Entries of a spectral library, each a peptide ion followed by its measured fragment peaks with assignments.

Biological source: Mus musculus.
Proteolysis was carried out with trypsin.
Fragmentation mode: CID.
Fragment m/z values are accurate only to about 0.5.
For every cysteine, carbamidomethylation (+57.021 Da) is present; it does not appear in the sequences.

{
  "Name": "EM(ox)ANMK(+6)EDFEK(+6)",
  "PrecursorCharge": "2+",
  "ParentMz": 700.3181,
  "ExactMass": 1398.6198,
  "productMz": [668.45, 659.56, 691.44, 715.30, 673.52, 667.33, 685.43, 429.27, 716.27, 544.33, 998.47, 971.46, 682.73, 692.21, 807.41, 999.39, 674.40, 575.30, 1123.57, 650.99, 953.42, 954.39, 655.19, 635.88, 1124.53, 631.52, 883.59, 679.38, 947.64, 938.48, 1052.59, 678.42, 686.27, 1247.48, 857.47, 889.49, 972.44, 593.39, 1212.46, 264.23, 562.53, 485.22, 907.39, 576.29, 623.35, 952.31, 259.02, 779.32, 838.31, 681.84, 402.20, 444.17, 908.38, 545.24, 808.42, 445.32, 669.35, 586.46, 680.71, 545.98, 571.65, 960.56, 801.11, 430.26],
  "i": [999, 725, 623, 429, 243, 201, 192, 171, 151, 147, 142, 131, 114, 111, 109, 105, 104, 104, 99, 90, 88, 79, 78, 73, 73, 69, 68, 66, 64, 63, 62, 62, 62, 62, 59, 58, 55, 55, 54, 54, 53, 53, 52, 49, 47, 45, 45, 45, 44, 40, 40, 40, 40, 40, 40, 38, 38, 37, 37, 36, 36, 36, 36, 36],
  "assignment": ["", "", "precursor-H2O²⁺", "", "y5", "", "", "y3", "", "y4", "", "b8", "", "", "y6", "", "y5 M+1", "b5-H2O", "y9", "", "b8-H2O", "", "", "y10²⁺", "y9 M+1", "", "", "", "", "y7", "y8", "", "", "b10", "", "", "b8 M+1", "b5", "", "y2-H2O", "", "", "", "", "", "", "b2-H2O", "", "b7-H2O", "", "", "b4-H2O", "", "y4 M+1", "y6 M+1", "", "", "", "", "", "", "", "", "y3 M+1"]
}
Match probability: 99%